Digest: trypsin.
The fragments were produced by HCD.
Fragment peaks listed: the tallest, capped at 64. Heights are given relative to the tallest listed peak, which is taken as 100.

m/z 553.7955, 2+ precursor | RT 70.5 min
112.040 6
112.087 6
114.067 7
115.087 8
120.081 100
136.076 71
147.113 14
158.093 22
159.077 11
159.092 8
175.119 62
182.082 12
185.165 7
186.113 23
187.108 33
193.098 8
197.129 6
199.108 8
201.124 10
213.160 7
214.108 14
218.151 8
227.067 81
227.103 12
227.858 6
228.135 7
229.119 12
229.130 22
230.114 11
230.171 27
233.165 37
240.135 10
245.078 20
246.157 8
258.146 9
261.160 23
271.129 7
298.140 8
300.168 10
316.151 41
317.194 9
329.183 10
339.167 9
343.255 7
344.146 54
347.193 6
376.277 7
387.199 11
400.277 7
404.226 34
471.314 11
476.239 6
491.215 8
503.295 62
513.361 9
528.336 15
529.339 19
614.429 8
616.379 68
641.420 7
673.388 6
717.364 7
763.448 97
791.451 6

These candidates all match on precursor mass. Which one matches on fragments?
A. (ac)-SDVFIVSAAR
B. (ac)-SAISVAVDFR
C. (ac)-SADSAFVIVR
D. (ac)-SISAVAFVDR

Option A: (ac)-SDVFIVSAAR. Matched b and y ions per candidate: 10 for A, 1 for B, 1 for C and 1 for D.

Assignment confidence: almost certain
Peak assignments: {"imm R-NH3": 112.087, "imm F": 120.081, "y1-NH3": 158.093, "internal SA": 159.077, "y1": 175.119, "internal IV-CO": 185.165, "internal VS": 187.108, "internal IV": 213.160, "b2-H2O": 227.067, "y2-NH3": 229.130, "internal SAA": 230.114, "internal FI-CO": 233.165, "internal VSA-H2O": 240.135, "b2": 245.078, "y2": 246.157, "internal VSA": 258.146, "internal FI": 261.160, "y3-NH3": 300.168, "a3": 316.151, "y3": 317.194, "internal VSAA": 329.183, "b3": 344.146, "y4-NH3": 387.199, "y4": 404.226, "b4": 491.215, "y5": 503.295, "y6": 616.379, "y7": 763.448}